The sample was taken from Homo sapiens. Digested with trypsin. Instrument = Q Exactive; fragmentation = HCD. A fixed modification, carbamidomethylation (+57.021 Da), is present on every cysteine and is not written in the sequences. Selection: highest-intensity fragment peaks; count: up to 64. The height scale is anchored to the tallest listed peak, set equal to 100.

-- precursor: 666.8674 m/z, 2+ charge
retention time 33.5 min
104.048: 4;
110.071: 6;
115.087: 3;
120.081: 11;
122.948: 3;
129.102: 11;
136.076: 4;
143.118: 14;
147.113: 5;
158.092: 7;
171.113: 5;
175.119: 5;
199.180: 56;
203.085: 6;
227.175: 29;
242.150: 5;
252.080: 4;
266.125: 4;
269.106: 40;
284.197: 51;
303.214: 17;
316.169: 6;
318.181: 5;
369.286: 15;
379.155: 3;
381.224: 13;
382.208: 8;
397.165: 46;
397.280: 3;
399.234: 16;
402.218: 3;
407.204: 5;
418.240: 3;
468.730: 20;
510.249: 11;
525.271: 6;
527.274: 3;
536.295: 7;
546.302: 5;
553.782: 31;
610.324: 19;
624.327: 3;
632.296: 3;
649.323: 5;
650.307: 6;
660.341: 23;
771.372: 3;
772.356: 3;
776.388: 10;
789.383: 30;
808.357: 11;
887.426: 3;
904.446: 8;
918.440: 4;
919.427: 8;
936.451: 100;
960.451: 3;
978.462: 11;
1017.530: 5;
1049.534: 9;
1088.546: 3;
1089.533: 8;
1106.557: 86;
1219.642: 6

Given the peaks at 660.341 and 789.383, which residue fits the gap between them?
Difference 129.042, in line with glutamate (E) (residue mass 129.043).

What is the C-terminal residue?
It is lysine (K).

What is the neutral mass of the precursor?
(m/z − 1.00728) × 2 = 1331.720 Da.

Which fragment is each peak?
120.081 immonium F, 129.102 y1-H2O, 143.118 int LG-CO, 147.113 y1, 171.113 int LG, 199.180 a2, 227.175 b2, 284.197 b3, 303.214 y2, 318.181 int GIF, 369.286 a4, 397.280 b4, 418.240 y3, 468.730 y7++, 525.271 y8++, 546.302 y4, 553.782 y9++, 610.324 y10++, 660.341 y5, 771.372 y6-H2O, 772.356 y6-NH3, 789.383 y6, 918.440 y7-H2O, 919.427 y7-NH3, 936.451 y7, 1049.534 y8, 1088.546 y9-H2O, 1089.533 y9-NH3, 1106.557 y9, 1219.642 y10

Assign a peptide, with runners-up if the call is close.
LLGIFENQDRK
Reliability: high, 99%

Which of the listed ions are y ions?
y1, y2, y3, y4, y5, y6, y7, y8, y9 and y10.